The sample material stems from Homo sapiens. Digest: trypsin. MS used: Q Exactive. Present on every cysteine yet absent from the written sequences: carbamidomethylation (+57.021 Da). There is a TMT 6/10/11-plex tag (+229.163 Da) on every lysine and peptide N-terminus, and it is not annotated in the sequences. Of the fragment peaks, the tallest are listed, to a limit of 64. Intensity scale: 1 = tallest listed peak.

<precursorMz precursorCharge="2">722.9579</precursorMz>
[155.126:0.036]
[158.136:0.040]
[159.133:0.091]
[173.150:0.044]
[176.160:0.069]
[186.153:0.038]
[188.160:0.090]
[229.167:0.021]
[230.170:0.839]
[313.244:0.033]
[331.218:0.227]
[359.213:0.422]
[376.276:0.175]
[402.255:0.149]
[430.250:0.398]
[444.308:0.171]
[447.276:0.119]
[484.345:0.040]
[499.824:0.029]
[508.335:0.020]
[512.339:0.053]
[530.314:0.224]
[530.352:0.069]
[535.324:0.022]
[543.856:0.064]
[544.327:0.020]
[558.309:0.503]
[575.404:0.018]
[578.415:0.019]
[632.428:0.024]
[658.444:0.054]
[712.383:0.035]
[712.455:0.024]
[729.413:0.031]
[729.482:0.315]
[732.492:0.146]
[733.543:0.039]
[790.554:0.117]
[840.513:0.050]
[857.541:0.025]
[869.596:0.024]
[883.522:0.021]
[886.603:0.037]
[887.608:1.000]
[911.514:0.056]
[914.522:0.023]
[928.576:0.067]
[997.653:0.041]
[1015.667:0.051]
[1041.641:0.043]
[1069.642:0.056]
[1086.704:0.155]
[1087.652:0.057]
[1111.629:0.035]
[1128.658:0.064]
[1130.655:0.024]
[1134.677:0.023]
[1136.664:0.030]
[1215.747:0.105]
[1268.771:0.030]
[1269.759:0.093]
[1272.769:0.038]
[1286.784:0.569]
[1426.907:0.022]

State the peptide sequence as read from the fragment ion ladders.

Precursor record: m/z 722.9579 | charge 2+ | neutral mass 1443.901 Da.

y series from the C-terminal end, starting value H2O + H+ (19.018):
y1 376.276: +357.258 = K(+229.16)
y3 790.554: +414.278 = a mass that would fit G + K(+229.16)
y4 887.608: +97.054 = P
y5 1015.667: +128.059 = Q
y6 1086.704: +71.037 = A
From the end of the y ladder to the whole peptide (MH+): 358.20 = E with the terminal +229.16

For the b series, read from the N-terminus and start from a proton (1.007):
b1 359.213: +358.206 = E with the terminal +229.16
b2 430.250: +71.037 = A
b3 558.309: +128.059 = Q
b5 712.383: +154.074 = a mass that would fit G + P
b6 1069.642: +357.259 = K(+229.16)
From the final b ion to the full peptide (MH+, water subtracted): 357.26 = K(+229.16)

Across the two ladders, b 712.383 to the complement of y 790.554: 57.02 = G

The peptide assignment is EAQPGKK, for which the calculated mass is 1443.902 Da.

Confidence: almost certain
Ion assignments:
mz,ion
376.276,y1
790.554,y3
887.608,y4
444.308,y4 2+
1015.667,y5
508.335,y5 2+
1086.704,y6
543.856,y6 2+
359.213,b1
430.250,b2
558.309,b3
712.383,b5
1069.642,b6
535.324,b6 2+
869.596,y4-H2O
499.824,y5-NH3 2+
331.218,a1
402.255,a2
530.314,a3
1041.641,a6
512.339,int. PGK
230.170,cleaved tag